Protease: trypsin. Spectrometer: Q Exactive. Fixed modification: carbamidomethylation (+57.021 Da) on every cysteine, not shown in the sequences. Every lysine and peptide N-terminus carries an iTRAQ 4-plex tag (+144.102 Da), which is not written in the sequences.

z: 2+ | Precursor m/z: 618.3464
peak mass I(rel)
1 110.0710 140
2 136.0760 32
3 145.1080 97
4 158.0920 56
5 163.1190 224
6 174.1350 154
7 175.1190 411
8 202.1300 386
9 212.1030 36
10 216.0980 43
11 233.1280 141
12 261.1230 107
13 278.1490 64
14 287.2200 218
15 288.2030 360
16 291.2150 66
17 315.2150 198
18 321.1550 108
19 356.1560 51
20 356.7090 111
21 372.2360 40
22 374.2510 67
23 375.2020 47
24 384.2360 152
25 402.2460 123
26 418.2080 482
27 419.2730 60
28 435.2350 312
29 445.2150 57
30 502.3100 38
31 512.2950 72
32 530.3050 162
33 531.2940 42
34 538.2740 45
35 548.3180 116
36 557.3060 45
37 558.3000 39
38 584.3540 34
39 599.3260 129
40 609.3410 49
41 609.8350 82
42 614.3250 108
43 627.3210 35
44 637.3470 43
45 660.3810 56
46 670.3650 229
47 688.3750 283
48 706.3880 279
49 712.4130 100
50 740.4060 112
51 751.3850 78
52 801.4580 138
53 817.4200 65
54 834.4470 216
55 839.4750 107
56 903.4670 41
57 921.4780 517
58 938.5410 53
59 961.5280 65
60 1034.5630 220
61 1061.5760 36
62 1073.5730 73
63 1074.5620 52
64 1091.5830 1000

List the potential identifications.
GLSQSALPYR, probability 99%

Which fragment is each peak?
136.0760 -> Imm-Y, 145.1080 -> cleaved tag, 158.0920 -> y1-NH3, 174.1350 -> a1, 175.1190 -> y1, 202.1300 -> b1, 216.0980 -> internal SQ, 233.1280 -> internal PY-CO, 261.1230 -> internal PY, 287.2200 -> a2, 315.2150 -> b2, 321.1550 -> y2-NH3, 374.2510 -> a3, 384.2360 -> b3-H2O, 402.2460 -> b3, 418.2080 -> y3-NH3, 435.2350 -> y3, 502.3100 -> a4, 512.2950 -> b4-H2O, 530.3050 -> b4, 531.2940 -> y4-NH3, 548.3180 -> y4, 599.3260 -> b5-H2O, 609.3410 -> precursor-H2O^2, 609.8350 -> precursor-NH3^2, 660.3810 -> a6, 670.3650 -> b6-H2O, 688.3750 -> b6, 706.3880 -> y6, 801.4580 -> b7, 817.4200 -> y7-NH3, 834.4470 -> y7, 903.4670 -> y8-H2O, 921.4780 -> y8, 1034.5630 -> y9, 1061.5760 -> b9

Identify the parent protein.
Small ribosomal subunit protein uS15 (Rps13, P62301), residues 10 to 19.